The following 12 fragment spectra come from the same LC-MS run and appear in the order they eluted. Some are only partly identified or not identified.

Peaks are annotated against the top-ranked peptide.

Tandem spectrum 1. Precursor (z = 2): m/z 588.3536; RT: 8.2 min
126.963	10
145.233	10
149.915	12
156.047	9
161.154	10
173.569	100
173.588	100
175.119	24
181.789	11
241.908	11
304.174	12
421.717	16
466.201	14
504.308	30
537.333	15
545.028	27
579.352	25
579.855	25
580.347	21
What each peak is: 175.119 y1, 304.174 b2, 579.352 precursor-H2O++, 579.855 precursor-H2O++ iso1
Best hit: RFLDSLRLR - low, 40%
Measured neutral mass: 1174.693 Da

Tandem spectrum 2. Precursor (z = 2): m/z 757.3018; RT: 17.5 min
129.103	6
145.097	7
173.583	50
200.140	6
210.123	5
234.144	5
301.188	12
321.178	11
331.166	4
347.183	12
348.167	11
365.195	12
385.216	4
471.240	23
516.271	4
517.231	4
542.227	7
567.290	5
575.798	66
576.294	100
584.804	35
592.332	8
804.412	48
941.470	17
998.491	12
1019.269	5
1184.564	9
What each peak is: nothing assigned
Best hit: unassigned
Measured neutral mass: 1512.589 Da

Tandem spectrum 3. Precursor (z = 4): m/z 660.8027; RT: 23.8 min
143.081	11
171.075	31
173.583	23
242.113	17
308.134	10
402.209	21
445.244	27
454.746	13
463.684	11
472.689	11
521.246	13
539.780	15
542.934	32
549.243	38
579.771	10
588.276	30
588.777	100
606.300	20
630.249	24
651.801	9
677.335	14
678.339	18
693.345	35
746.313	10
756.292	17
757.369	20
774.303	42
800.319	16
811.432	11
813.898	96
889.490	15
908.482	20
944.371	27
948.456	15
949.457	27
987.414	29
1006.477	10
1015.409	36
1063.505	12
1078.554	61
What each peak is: nothing assigned
Best hit: no confident match
Measured neutral mass: 2639.182 Da

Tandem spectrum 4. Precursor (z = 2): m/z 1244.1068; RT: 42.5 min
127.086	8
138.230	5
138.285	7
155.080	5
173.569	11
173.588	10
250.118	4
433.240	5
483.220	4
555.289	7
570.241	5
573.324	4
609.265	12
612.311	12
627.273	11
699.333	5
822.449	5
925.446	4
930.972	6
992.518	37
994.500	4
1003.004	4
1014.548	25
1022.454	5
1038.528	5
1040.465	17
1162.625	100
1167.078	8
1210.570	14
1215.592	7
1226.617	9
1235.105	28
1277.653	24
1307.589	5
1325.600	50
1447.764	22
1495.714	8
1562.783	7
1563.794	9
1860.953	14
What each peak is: nothing assigned
Best hit: unidentified
Measured neutral mass: 2486.199 Da

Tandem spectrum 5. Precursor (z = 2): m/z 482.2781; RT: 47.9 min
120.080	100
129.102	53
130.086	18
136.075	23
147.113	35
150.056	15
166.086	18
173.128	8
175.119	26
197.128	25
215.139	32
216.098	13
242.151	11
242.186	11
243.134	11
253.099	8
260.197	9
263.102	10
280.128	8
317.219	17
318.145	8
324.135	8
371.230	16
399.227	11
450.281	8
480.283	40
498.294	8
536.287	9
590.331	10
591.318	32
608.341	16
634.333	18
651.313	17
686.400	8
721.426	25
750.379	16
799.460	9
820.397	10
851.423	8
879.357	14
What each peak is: 147.113 y1, 260.197 y2, 317.219 y3, 480.283 y4, 608.341 y5, 721.426 y6, 243.134 b2, 129.102 y1-H2O, 130.086 y1-NH3, 242.186 y2-H2O, 591.318 y5-NH3, 215.139 a2, 136.075 imm. Y
Best hit: ELLQYGLK - very high, 98%
Theoretical neutral mass: 962.5437 Da
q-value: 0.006
Measured neutral mass: 962.542 Da
Residues whose order the peaks leave open: E1-L2

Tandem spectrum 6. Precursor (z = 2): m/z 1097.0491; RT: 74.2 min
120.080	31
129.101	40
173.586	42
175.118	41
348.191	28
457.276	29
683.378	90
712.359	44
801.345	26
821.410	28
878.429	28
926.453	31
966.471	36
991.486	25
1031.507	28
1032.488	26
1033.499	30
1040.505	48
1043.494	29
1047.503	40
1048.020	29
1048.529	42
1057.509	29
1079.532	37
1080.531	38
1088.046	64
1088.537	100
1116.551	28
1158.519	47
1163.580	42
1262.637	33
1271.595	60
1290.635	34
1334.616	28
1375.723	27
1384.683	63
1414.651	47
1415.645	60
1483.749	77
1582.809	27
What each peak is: nothing assigned
Best hit: no peptide assigned
Measured neutral mass: 2192.084 Da

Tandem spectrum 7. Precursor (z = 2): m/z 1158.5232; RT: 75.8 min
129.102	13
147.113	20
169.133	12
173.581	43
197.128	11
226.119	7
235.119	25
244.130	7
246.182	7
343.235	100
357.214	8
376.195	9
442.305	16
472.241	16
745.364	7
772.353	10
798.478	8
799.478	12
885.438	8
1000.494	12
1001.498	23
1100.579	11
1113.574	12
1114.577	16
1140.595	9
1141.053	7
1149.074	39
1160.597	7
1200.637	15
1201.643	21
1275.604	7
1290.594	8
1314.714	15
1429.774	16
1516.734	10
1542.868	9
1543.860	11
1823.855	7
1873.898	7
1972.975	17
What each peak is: nothing assigned
Best hit: unassigned
Measured neutral mass: 2315.032 Da

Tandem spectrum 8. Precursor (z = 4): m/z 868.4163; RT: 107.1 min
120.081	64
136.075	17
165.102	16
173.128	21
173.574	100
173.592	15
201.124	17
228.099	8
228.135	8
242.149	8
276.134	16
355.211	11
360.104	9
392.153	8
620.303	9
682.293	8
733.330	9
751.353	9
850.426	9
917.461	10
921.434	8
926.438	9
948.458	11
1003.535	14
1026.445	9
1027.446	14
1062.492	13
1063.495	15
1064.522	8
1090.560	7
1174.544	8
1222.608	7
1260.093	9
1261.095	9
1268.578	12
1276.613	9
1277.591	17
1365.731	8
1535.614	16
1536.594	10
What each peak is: nothing assigned
Best hit: no confident match
Measured neutral mass: 3469.636 Da

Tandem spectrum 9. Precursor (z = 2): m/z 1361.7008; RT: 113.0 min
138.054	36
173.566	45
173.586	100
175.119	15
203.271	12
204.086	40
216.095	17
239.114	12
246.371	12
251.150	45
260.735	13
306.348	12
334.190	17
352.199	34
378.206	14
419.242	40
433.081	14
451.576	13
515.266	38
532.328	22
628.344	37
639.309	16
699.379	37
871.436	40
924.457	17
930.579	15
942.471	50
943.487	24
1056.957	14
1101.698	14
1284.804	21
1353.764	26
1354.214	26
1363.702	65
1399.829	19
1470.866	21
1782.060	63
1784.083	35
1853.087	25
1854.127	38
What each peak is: nothing assigned
Best hit: no peptide assigned
Measured neutral mass: 2721.387 Da
Part of the spectrum fits: LHTYLAGDAPTLADLAAVTALLLPFR, charge 2, m/z 1362.26; its peaks: 175.119 y1, 251.150 b2, 352.199 b3, 419.242 y3, 532.328 y4, 628.344 b5, 699.379 b6, 871.436 b8, 930.579 y8, 942.471 b9, 1284.804 y12, 1399.829 y13, 1470.866 y14, 1782.060 y17, 1853.087 y18

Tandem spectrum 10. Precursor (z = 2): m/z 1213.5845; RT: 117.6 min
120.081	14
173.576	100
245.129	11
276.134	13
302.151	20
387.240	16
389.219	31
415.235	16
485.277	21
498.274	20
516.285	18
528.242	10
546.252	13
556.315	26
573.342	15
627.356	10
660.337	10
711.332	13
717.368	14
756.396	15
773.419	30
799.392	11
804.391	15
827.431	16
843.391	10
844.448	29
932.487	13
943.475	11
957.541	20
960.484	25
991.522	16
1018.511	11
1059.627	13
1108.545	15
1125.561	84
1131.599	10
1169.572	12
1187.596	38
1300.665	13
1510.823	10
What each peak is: nothing assigned
Best hit: no confident match
Measured neutral mass: 2425.154 Da

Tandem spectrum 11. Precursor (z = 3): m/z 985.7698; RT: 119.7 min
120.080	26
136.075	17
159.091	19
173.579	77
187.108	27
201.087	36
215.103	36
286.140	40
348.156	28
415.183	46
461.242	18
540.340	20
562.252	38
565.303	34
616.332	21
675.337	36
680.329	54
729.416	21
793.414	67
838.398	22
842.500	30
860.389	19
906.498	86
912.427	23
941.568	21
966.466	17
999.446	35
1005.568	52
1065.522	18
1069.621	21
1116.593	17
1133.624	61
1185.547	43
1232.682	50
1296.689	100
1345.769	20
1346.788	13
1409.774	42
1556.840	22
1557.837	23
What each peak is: nothing assigned
Best hit: unassigned
Measured neutral mass: 2954.288 Da
Part of the spectrum fits: DVAEFLYQVLIDSM(+15.99)ALK, charge 2, m/z 986.01; its peaks: 215.103 b2, 286.140 b3, 415.183 b4, 562.252 b5, 565.303 y5, 675.337 b6, 680.329 y6, 793.414 y7, 838.398 b7, 906.498 y8, 1005.568 y9, 1065.522 b9, 1133.624 y10, 1296.689 y11, 1409.774 y12, 1556.840 y13

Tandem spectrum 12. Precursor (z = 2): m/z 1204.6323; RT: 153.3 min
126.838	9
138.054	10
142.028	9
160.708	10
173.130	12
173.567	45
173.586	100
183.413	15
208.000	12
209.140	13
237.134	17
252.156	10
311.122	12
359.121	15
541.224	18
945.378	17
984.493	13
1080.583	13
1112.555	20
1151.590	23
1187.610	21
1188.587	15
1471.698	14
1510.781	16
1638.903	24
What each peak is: nothing assigned
Best hit: unassigned
Measured neutral mass: 2407.250 Da

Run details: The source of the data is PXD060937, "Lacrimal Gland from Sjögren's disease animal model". The sample originates from Mus musculus. The study compares the lacrimal gland proteome of a mouse model of Sjögren's disease and aqueous-deficient dry eye with wild-type control mice. Lacrimal glands from 38-week-old male NOD-derived NOR/LtJ mice and age- and sex-matched BALB/c controls were analysed by label-free quantitative proteomics. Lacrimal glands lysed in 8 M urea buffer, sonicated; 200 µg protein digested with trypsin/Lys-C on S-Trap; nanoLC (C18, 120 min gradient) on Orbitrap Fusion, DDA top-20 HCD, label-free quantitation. Sample details: material: lacrimal gland; strain: BALB/c; health: healthy control; time: 38 weeks of age; extract: urea lysate, S-Trap tryptic digest. Digested with trypsin. MS instrument: Orbitrap Fusion ETD | fragmentation: HCD.